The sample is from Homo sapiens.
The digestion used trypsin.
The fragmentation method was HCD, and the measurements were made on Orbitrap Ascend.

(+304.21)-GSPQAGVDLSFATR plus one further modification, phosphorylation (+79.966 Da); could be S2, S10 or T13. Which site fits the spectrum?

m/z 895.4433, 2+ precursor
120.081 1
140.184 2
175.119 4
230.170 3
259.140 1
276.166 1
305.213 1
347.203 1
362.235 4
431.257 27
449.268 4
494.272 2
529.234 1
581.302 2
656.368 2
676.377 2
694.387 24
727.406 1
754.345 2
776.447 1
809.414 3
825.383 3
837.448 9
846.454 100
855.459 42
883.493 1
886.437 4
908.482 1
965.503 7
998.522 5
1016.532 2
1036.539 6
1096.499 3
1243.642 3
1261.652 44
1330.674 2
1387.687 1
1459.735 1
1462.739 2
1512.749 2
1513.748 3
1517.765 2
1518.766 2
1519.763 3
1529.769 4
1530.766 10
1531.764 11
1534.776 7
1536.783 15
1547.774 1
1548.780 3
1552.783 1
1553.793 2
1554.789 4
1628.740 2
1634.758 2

Looking at y6 at 694.387, y9 at 965.503 and y12 at 1261.652, the match is with S2, not with S10. What is seen for y6 at 694.387, y9 at 965.503 and y12 at 1261.652 fits S2 and does not fit T13. The modification lies on S2, hence (+304.21)-GS(+79.97)PQAGVDLSFATR.

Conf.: very high, 99%
Fragment annotation:
- imm F, 120.08
- y1, 175.12
- y2-NH3, 259.14
- y2, 276.17
- intact tag, 305.21
- y3, 347.20
- b1, 362.24
- b2-H3PO4, 431.26
- y4, 494.27
- b2, 529.23
- y5, 581.30
- b4-H3PO4, 656.37
- y6-H2O, 676.38
- y6, 694.39
- b5-H3PO4, 727.41
- b4, 754.35
- y7, 809.41
- b5, 825.38
- parent-H3PO4²⁺, 846.45
- b7-H3PO4, 883.49
- parent-H2O²⁺, 886.44
- y8, 908.48
- y9, 965.50
- b8-H3PO4, 998.52
- y10, 1036.54
- b8, 1096.50
- y12-H2O, 1243.64
- y12, 1261.65
- y13-H3PO4, 1330.67